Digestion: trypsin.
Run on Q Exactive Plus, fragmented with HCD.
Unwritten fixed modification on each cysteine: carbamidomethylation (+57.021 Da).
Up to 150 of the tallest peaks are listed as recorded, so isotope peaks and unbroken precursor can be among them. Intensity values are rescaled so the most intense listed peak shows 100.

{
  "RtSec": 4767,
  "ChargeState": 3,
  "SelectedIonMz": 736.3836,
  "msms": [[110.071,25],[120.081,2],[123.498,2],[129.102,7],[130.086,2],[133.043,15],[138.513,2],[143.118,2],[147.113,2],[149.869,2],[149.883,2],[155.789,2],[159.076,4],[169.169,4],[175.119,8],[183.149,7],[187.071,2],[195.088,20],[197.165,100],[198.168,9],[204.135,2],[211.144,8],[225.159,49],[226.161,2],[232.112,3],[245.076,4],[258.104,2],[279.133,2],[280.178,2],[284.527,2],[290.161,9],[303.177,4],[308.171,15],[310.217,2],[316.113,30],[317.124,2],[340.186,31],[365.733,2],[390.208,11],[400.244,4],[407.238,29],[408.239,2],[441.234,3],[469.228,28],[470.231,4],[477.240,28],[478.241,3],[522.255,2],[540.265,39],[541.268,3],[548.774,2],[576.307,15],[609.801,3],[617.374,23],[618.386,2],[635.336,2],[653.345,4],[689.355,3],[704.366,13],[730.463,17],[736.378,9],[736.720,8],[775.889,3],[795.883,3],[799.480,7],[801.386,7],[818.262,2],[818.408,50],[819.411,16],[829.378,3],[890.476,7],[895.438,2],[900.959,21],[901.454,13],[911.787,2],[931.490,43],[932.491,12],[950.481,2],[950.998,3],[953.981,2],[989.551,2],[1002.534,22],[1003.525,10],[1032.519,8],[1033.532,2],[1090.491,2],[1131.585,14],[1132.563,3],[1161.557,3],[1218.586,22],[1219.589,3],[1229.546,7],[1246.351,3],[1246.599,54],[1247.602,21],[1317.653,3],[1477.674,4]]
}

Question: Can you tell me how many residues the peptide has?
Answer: It has 20 residues.

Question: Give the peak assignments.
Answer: immonium H (110.07) | y1-H2O (129.10) | y1-NH3 (130.09) | immonium C(cam) (133.04) | y1 (147.11) | b2 (195.09) | y2 (204.14) | a3 (280.18) | b3-H2O (290.16) | b3 (308.17) | CVG internal (317.12) | b7^2 (365.73) | b4 (407.24) | b4 isotope (408.24) | y11^2 (609.80) | b6 (617.37) | y6 (689.36) | b7 (730.46) | y14^2 (795.88) | y7-NH3 (801.39) | y7 (818.41) | y7 isotope (819.41) | b8 (890.48) | y16^2 (900.96) | y16^2 isotope (901.45) | y8 (931.49) | y8 isotope (932.49) | y17^2 (950.48) | b9 (989.55) | b18^2 (1002.53) | y9 (1032.52) | y10 (1161.56) | y11 (1218.59) | y11 isotope (1219.59) | y12 (1317.65) | y13 (1477.67)

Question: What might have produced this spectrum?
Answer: HGIVPIICVGETLEEREAGK, 90%

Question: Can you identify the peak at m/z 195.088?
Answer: The peak at m/z 195.088 belongs to b2, i.e. the first 2 residues (HG), charge 1+.

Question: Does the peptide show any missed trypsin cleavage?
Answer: Yes, 1; the enzyme did not cut after R16.

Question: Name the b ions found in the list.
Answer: b2, b3, b4, b6, b7, b8, b9 and b18.

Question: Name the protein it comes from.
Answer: Triosephosphate isomerase (tpiA, P27876, Bacillus subtilis), residues 119 to 138.